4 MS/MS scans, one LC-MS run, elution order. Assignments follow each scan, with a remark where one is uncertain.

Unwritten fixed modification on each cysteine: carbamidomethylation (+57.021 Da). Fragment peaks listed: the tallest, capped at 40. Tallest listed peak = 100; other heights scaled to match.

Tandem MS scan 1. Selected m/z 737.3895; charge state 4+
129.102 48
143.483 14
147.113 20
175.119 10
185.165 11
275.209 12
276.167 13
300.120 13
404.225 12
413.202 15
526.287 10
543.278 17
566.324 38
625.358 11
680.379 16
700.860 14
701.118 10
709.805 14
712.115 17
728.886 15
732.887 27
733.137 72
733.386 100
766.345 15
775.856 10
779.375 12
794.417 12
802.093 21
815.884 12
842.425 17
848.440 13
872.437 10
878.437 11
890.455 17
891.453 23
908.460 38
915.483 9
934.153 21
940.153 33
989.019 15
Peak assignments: -
Best candidate: no reliable match

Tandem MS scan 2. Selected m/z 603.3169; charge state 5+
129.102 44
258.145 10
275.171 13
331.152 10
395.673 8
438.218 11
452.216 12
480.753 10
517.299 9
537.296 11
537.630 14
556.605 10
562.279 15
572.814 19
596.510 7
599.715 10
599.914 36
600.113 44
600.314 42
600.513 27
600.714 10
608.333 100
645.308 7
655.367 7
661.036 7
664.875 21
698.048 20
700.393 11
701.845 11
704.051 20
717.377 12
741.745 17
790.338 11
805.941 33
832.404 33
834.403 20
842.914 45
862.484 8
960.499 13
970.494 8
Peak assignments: -
Best candidate: unidentified

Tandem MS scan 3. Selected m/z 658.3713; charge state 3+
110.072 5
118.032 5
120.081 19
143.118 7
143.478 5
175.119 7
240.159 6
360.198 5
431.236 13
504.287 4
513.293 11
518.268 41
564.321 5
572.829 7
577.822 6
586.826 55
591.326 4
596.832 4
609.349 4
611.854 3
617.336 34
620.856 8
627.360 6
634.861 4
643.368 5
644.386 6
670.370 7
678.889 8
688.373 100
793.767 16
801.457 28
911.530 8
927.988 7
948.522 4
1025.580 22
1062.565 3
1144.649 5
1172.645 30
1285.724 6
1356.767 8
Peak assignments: -
Best candidate: no peptide assigned

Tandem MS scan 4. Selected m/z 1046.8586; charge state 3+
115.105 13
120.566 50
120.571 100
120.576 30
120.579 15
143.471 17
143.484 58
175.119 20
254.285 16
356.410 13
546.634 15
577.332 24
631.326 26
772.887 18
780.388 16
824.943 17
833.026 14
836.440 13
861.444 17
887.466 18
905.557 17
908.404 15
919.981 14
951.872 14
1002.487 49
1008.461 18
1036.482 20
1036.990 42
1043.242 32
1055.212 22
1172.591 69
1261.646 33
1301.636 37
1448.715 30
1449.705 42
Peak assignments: 175.119 is y1 +R | 577.332 is y5 | 887.466 is y7 +FY | 1002.487 is y8 +D | 1172.591 is y10 +GI | 1301.636 is y11 +E | 1448.715 is y12 +F | 1261.646 is b12 | 631.326 is b12²⁺ | 772.887 is y13-NH3²⁺ | 120.576 is b2-H2O²⁺ | 780.388 is b15-NH3²⁺ | 836.440 is b16-H2O²⁺
Best candidate: RTLSSSAQTSIEIDSLFEGIDFYTSITR isolated at M+1 - 90%
PTMs: none
Share of listed intensity explained: 40%

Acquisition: Digested with trypsin. Acquisition instrument: Orbitrap Ascend.